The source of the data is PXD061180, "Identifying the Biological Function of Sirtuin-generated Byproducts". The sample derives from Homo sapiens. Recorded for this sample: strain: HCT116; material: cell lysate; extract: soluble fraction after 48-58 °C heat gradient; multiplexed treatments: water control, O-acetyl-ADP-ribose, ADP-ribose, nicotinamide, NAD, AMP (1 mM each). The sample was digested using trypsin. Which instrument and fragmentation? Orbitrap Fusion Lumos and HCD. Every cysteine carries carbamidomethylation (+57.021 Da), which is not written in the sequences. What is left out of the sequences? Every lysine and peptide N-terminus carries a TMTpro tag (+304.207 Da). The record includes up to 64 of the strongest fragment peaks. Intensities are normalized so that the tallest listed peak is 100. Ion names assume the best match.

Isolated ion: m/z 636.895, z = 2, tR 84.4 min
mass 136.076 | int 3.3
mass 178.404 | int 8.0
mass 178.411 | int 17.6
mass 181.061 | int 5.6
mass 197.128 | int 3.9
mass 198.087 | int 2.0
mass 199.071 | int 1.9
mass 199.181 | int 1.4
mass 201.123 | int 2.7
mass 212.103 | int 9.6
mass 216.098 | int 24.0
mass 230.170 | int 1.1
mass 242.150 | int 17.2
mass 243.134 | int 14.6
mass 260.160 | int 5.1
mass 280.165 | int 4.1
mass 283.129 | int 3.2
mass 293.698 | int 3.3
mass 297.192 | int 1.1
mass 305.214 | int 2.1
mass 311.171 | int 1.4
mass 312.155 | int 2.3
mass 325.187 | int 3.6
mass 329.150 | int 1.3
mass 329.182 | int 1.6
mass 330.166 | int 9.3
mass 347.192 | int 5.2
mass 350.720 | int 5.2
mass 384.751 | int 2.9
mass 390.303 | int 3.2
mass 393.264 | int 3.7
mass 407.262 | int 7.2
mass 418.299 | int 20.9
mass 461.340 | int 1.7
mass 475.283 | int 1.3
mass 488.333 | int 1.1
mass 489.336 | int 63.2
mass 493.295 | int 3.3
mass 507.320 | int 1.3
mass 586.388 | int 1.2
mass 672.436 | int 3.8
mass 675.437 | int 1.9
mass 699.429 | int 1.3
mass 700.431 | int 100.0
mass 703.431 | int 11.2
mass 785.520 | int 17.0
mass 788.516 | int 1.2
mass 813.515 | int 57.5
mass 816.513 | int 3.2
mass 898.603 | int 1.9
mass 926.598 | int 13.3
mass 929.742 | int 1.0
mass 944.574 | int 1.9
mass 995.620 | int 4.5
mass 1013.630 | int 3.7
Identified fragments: y2 (260.160); y3 (347.192); b1 (418.299); b2 (489.336); b3 (586.388); b4 (700.431); b5 (813.515); b6 (926.598); b7 (1013.630); y2-18 (242.150); y2-17 (243.134); y3-18 (329.182); y3-17 (330.166); b7-18 (995.620); a1 (390.303); a2 (461.340); a4 (672.436); a5 (785.520); a6 (898.603); internal-SQ-18 (198.087); internal-IS (201.123); internal-PN (212.103); internal-SQ (216.098); internal-PNI (325.187); whole tag (305.214)
Sequence: LAPNIISQL
Chance of being right: 0.99
Modified residues: only the fixed ones; Theoretical neutral mass: 1271.7774 Da; Intensity explained: 78%; Protein match: Peroxiredoxin-5, mitochondrial (PRDX5, P30044); Position in protein: 206-214